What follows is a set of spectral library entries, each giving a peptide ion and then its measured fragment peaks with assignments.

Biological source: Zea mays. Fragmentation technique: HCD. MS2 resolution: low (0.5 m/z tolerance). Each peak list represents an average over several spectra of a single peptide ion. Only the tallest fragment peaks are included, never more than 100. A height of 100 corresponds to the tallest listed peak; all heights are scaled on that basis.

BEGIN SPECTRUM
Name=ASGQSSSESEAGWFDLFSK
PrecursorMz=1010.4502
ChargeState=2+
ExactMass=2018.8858
129.43:44
130.20:14
141.17:11 <b2-H2O>
145.13:11
147.12:30 <y1>
159.11:69
169.08:15
175.09:11
183.21:12
186.18:37
198.16:35 <b3-H2O>
199.22:25
216.17:22 <b3>
217.18:17
233.19:54
234.20:75 <y2>
235.23:12
238.14:12
244.11:23
255.14:17
256.11:12
283.20:15
285.13:11
286.21:11
315.20:13
325.14:16
326.19:19 <b4-H2O>
342.22:15
343.20:11
344.22:22 <b4>
345.23:13
357.29:12
359.28:14
360.18:14
363.25:12 <y3-H2O>
373.29:13
376.23:18
381.27:80 <y3>
382.26:19 <y3 M+1>
386.25:13
391.31:12
395.28:11
396.26:19
413.27:15 <b5-H2O>
414.24:19 <b5-NH3>
426.32:11
431.32:17 <b5>
444.32:11
455.24:11
465.25:12
482.24:12
483.22:15
494.36:70 <y4>
495.31:23 <y4 M+1>
500.34:19 <b6-H2O>
506.30:11
513.33:11
518.37:11 <b6>
542.34:11
552.30:12
571.32:12
577.43:17 <a7>
591.45:16 <y5-H2O or y10-H2O^2>
592.35:12
609.45:72 <y5>
610.37:32 <y5 M+1>
619.38:14
690.40:11
716.43:16 <b8-H2O>
738.56:13
756.50:82 <y6>
757.48:45 <y6 M+1>
775.46:12
880.47:14
893.79:11
942.61:33 <y7>
943.53:21 <y7 M+1>
999.56:100 <y8>
1000.58:61 <y8 M+1>
1001.64:13
1070.62:86 <y9>
1071.61:54 <y9 M+1>
1072.59:15
1199.63:33 <y10>
1200.64:26 <y10 M+1>
1286.70:80 <y11>
1287.68:62 <y11 M+1>
1288.60:17
1397.73:12 <y12-H2O>
1415.77:34 <y12>
1416.74:26 <y12 M+1>
1417.78:11
1502.79:51 <y13>
1503.80:45 <y13 M+1>
1589.81:41 <y14>
1590.80:39 <y14 M+1>
1591.84:13
1676.84:38 <y15>
1677.84:39 <y15 M+1>
1678.88:15
END SPECTRUM
Confidence: 99%

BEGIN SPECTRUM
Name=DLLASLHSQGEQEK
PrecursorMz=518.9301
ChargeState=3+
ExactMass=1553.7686
129.49:9
130.31:3
136.13:3
137.28:1
138.18:3
141.19:6
147.16:7 <y1>
155.15:2
156.11:4
157.13:5
159.13:2
165.15:3
173.20:7
183.21:8
184.19:3
185.20:6
199.24:2
201.17:100 <a2>
202.13:6
223.30:2
225.16:3
229.18:24 <b2>
230.16:3
240.16:3
241.13:2
251.20:3
254.17:6
258.23:7 <y2-H2O>
259.14:2
272.22:6
276.24:6 <y2>
296.23:2
297.27:1
320.24:3
338.23:4
339.25:2
342.25:3 <b3>
357.29:1
367.32:2
381.29:4
386.30:3 <y3-H2O>
387.25:5 <y3-NH3>
404.32:3 <y3>
409.28:4
410.29:1
425.31:2
436.47:1
446.35:1
462.95:9 <y8-H2O^2>
471.79:24 <y8^2>
472.43:6
494.42:4
496.34:2
522.35:5
528.55:5
533.40:2
539.32:3
545.34:2
562.97:6
571.99:18 <y10^2>
589.62:2
590.40:10 <y5>
591.38:2 <y5 M+1>
598.52:12 <y11-H2O^2>
606.38:1
607.38:28 <y11^2>
608.00:10
609.36:3
624.35:2
632.45:2
655.08:8 <y12-H2O^2>
664.04:36 <y12^2>
700.44:2
701.45:4
718.45:5 <y6>
719.49:2 <y6 M+1>
737.47:2
739.46:2
761.50:5
762.43:1
787.45:2 <y7-H2O>
788.50:2
794.49:2
796.44:2
805.47:36 <y7>
806.41:8 <y7 M+1>
810.47:3
836.52:3
872.53:2
923.54:5
924.50:4
925.46:2
938.54:2
942.52:20 <y8>
943.50:5 <y8 M+1>
1051.57:2
1055.60:2 <y9>
1067.53:2
1142.62:4 <y10>
1180.61:2
END SPECTRUM
Confidence: 99%